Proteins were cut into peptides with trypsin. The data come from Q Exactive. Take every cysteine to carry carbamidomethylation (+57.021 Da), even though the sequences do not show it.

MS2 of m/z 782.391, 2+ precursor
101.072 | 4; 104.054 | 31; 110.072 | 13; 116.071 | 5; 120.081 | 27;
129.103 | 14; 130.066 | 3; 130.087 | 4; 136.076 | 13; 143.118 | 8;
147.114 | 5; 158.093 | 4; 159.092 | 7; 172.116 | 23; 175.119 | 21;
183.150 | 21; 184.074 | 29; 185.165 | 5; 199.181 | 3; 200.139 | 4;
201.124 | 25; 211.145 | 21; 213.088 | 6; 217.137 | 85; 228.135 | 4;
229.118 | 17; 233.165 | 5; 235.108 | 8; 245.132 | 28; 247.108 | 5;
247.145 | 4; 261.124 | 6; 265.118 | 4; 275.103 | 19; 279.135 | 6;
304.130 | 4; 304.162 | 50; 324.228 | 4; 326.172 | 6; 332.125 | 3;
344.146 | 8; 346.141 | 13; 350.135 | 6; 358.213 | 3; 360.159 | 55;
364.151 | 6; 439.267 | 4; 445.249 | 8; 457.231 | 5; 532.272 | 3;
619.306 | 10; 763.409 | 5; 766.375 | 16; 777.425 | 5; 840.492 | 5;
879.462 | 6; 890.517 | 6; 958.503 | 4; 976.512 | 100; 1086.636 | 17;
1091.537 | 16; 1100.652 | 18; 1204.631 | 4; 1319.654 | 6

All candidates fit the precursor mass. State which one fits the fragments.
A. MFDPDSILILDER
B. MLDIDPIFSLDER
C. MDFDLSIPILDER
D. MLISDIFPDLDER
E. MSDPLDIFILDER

Option B: MLDIDPIFSLDER.

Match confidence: almost certain
Peak annotations: 175.119 y1; 304.162 y2; 532.272 y4; 619.306 y5; 766.375 y6; 879.462 y7; 976.512 y8; 1091.537 y9; 1204.631 y10; 1319.654 y11; 245.132 b2; 360.159 b3; 158.093 y1-NH3; 958.503 y8-H2O; 217.137 a2; 183.150 internal PI-CO; 201.124 internal SL; 211.145 internal PI; 213.088 internal DP; 229.118 internal LD; 235.108 internal FS; 326.172 internal IDP; 344.146 internal DID; 358.213 internal PIF; 445.249 internal PIFS; 457.231 internal LDID; 104.054 immonium M; 120.081 immonium F